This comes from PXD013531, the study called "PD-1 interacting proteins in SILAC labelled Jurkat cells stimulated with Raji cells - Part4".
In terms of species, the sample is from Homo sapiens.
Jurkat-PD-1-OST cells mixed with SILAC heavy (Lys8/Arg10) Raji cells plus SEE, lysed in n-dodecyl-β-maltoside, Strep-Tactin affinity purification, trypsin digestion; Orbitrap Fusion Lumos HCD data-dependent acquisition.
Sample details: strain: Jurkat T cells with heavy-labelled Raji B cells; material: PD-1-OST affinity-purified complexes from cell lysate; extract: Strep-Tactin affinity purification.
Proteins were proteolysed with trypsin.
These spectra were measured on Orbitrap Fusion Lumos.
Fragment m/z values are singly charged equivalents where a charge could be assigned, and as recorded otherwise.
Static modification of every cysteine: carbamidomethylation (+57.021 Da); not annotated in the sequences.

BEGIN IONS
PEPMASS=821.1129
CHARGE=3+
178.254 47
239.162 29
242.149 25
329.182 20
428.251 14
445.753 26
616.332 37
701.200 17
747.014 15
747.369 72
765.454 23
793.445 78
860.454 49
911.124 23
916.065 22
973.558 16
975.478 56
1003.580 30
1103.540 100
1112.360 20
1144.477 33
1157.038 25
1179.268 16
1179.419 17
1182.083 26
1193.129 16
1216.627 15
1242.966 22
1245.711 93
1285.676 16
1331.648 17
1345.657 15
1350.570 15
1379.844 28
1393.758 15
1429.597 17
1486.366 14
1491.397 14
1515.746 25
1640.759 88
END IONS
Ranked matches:
  TLR(+10.01)DPSLPLLELQDIMTSVSGR(+10.01): confident
Modifications: a heavy SILAC label on R3 and a heavy SILAC label on R22 | Elemental formula: C93[13C]12H181N21[15N]8O35S | Precursor mass error: +0.3 ppm | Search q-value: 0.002
Ion assignments: 242.149 [y2] | 329.182 [y3] | 428.251 [y4] | 445.753 [b8^2+] | 616.332 [y6] | 747.369 [y7] | 765.454 [a7] | 793.445 [b7] | 860.454 [y8] | 975.478 [y9] | 1003.580 [b9] | 1103.540 [y10] | 1216.627 [y11] | 1245.711 [b11] | 1345.657 [y12]